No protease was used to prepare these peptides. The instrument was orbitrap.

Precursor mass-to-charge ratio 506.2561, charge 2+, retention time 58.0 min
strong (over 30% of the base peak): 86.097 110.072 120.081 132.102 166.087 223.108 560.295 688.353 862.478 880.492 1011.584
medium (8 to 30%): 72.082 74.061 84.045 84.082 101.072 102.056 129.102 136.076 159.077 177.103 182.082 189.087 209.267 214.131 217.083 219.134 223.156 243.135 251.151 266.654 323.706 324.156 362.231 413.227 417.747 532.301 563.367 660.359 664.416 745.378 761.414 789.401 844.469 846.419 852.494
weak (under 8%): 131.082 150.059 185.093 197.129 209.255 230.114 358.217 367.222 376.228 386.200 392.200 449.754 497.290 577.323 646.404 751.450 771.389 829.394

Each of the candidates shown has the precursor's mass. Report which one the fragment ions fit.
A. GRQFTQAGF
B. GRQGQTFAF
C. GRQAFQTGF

Best fit: C
The b and y ion matches total 5 for A, 3 for B and 9 for C.

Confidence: 0.99
Assigned peaks:
y1 166.087
y2 223.108
y3 324.156
b2 214.131
b4 413.227
b5 560.295
b6 688.353
b7 789.401
b8 846.419
b7-H2O 771.389
b7-H2O^2+ 386.200
b8-NH3 829.394
a5 532.301
a6 660.359
immonium T 74.061
immonium Q-NH3 84.045
immonium Q 101.072
immonium F 120.081
Likely interfering peptide: HLKALTSEL [z=2] - y1 132.102, b2 251.151, b5 563.367, b6 664.416, b7 751.450, b8 880.492